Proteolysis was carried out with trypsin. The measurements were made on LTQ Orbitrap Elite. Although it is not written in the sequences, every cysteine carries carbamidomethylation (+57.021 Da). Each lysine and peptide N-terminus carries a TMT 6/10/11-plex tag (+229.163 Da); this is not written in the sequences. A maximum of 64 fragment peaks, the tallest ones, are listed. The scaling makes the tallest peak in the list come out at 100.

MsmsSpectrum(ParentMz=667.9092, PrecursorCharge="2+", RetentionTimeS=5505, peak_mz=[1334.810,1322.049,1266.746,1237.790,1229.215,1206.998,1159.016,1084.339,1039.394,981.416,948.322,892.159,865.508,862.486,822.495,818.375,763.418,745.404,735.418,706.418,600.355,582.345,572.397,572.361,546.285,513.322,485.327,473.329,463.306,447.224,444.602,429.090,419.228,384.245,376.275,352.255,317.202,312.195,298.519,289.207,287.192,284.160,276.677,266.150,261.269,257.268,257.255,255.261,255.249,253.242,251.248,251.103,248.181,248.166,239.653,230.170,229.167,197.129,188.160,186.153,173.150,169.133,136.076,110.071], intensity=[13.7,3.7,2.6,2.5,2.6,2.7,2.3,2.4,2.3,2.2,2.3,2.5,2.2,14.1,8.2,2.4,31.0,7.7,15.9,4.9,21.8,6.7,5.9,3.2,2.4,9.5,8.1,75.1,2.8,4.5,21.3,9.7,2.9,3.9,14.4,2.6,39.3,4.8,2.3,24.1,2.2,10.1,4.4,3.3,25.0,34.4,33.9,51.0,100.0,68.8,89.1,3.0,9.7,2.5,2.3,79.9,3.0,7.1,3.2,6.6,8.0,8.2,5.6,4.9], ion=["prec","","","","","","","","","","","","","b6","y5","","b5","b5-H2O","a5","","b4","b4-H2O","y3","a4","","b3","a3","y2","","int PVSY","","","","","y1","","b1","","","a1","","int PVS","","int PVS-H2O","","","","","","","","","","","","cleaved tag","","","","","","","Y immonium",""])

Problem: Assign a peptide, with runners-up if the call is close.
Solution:
- SPVSYVPK: firm

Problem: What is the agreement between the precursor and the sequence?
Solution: Calculation gives m/z 667.9078, hence an error of +2.0 ppm.

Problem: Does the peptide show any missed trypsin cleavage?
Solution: The peptide contains none.

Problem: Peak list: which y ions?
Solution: y1, y2, y3 and y5.

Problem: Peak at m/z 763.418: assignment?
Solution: Ion: b5. m/z: 763.418. Corresponds to the first 5 residues (SPVSY), charge 1+.